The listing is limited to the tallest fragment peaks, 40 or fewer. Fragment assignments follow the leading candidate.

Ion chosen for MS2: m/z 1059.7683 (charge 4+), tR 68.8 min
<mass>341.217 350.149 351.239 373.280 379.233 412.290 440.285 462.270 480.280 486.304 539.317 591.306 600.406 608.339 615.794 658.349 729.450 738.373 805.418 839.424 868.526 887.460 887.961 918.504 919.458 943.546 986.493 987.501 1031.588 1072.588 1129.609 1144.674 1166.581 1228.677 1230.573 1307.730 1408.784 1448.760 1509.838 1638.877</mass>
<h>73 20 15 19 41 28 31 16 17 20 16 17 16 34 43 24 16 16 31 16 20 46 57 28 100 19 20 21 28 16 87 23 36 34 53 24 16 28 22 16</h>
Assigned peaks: 591.306 -> y6, 738.373 -> y7, 839.424 -> y8, 986.493 -> y9, 1230.573 -> y11, 615.794 -> y11 2+, 919.458 -> y17 2+, 350.149 -> b2, 1166.581 -> y11-CH4SO, 887.460 -> y17-CH4SO 2+, 341.217 -> internal QIV, 379.233 -> internal LPPA, 480.280 -> internal PPAIT, 539.317 -> internal PSLIQ, 608.339 -> internal PPAITQ, 887.961 -> y17-CH4SO 2+ 13C, 987.501 -> y9 13C
Proposed sequence: YWTDMDFTTENPSLIQIVELPPAITQPM[Oxidation]FTFANTGTK via the M+2 peak
Reliability: 55%
Also possible: anything else (45%)
Observed mass: 4235.044 Da (M+2 peak)

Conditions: Conditions of this sample: organism: SEM1b microbial consortium (Ruminiclostridium thermocellum, Coprothermobacter proteolyticus, Methanothermobacter thermautotrophicus and others); material: cells from culture; medium: spruce cellulose medium; time: 18 h. Enzyme used for proteolysis: trypsin. Instrument and fragmentation method: Q Exactive, HCD.